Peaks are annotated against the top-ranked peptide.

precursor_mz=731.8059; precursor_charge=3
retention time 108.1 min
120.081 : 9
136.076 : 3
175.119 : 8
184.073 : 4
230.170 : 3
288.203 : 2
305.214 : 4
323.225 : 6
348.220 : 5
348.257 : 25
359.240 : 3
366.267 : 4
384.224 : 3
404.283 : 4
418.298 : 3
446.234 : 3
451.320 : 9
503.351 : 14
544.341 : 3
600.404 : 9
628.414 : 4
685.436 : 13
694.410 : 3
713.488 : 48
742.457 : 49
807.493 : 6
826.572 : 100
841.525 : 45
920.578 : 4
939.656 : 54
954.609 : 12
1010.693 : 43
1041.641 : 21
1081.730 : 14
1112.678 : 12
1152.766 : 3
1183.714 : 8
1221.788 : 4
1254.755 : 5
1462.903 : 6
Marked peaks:
| m/z | ion |
|---|---|
| 826.572 | b5 |
| 939.656 | b6 |
| 742.457 | y8 |
| 713.488 | b4 |
| 841.525 | y9 |
| 1010.693 | b7 |
| 1041.641 | y11 |
| 503.351 | b2 |
| 1081.730 | b8 |
| 685.436 | y7 |
| 1112.678 | y12 |
| 954.609 | y10 |
| 600.404 | b3 |
| 175.119 | y1 |
| 1183.714 | y13 |
| 1462.903 | y16-H2O |
| 1254.755 | y14 |
| 1221.788 | b10-H2O |
| 404.283 | b1 |
| 628.414 | y6 |
| 305.214 | cleaved tag |
| 359.240 | y3 |
| 1152.766 | b9 |
| 288.203 | y2 |
Ranked matches:
- [TMTpro]-VVPILLAAASLVGGGLVALR [99%]
Molecular formula: C96[13C]7H182N24[15N]2O25
Precursor mass error: +0.6 ppm
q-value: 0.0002
Protein: Synaptic vesicle glycoprotein 2B (Sv2b, Q63564)
Residues: 654-673
Taxon: Rattus norvegicus
Observed mass: 2192.396 Da

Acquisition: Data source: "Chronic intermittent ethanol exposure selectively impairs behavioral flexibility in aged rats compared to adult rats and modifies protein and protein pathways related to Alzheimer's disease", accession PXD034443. The sample under study is from Rattus norvegicus. The sample: material: hippocampus; time: aged (70 weeks old at start); tmt mix: ethanol gavage and water gavage rats; fraction: 21. Peptides were generated by digestion with trypsin. The measurements were made on Q Exactive HF.